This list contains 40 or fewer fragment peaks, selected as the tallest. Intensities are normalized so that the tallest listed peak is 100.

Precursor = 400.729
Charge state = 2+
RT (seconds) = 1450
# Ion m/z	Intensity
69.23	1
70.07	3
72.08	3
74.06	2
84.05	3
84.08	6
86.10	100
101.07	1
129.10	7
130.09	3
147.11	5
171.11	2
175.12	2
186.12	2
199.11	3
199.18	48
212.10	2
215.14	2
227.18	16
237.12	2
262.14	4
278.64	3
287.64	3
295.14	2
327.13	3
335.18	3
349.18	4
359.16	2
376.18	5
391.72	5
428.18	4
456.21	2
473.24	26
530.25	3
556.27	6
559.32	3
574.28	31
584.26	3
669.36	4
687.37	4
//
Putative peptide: LLTPNDK
Certainty: 0.99
Close rivals: none close
Mods: none
Molecular formula: C35H61N9O12
Intensity explained: 92%
Bond coverage: 6 of 6
Residues whose order the peaks leave open: none
Marked peaks: P immonium 70.07, T immonium 74.06, K-NH3 immonium 84.08, L/I immonium 86.10, y1-H2O+ 129.10, y1-NH3+ 130.09, y1+ 147.11, int TP-CO 171.11, int TP 199.11, a2+ 199.18, int PN 212.10, int LT 215.14, b2+ 227.18, y4++ 237.12, y2+ 262.14, y5-H2O++ 278.64, y5++ 287.64, int PND 327.13, y6-H2O++ 335.18, y3-NH3+ 359.16, y3+ 376.18, parent-H2O++ 391.72, int TPND 428.18, y4-NH3+ 456.21, y4+ 473.24, y5-H2O+ 556.27, y5+ 574.28, y6-H2O+ 669.36, y6+ 687.37

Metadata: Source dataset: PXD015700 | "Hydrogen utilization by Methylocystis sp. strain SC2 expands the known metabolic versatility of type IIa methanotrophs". Species: Methylocystis hydrogenophila. The digesting enzyme was trypsin. Instrument for these spectra: Q Exactive.